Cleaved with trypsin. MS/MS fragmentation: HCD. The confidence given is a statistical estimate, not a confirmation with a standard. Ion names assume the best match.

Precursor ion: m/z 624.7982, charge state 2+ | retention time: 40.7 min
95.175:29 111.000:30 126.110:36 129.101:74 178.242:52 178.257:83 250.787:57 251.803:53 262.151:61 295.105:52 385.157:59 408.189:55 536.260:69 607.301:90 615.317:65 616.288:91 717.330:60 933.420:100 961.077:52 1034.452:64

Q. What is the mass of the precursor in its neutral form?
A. It is 1247.582 Da, since (m/z − 1.00728) × 2 gives that value.

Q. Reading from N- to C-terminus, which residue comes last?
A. Lysine, symbol K.

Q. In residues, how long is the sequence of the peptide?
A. Peptide length = 11 residues.

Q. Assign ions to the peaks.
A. y3 +NM(ox)K 408.189; y5 +AH 616.288; y6 +T 717.330; y8 +SE 933.420; y9 +T 1034.452; y1-18 129.101

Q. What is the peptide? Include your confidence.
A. LTTSETAHNM(ox)K
Confidence: 99%
Runners-up: -

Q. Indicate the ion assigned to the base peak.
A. The peak at m/z 933.420 is y8: the last 8 residues (SETAHNMK), charge 1+.

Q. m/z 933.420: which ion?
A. The peak at m/z 933.420 belongs to y8, i.e. the last 8 residues (SETAHNMK), charge 1+.

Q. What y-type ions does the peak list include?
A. y3, y5, y6, y8 and y9.

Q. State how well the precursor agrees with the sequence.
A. With a calculated m/z of 624.7981, the error comes to +0.2 ppm.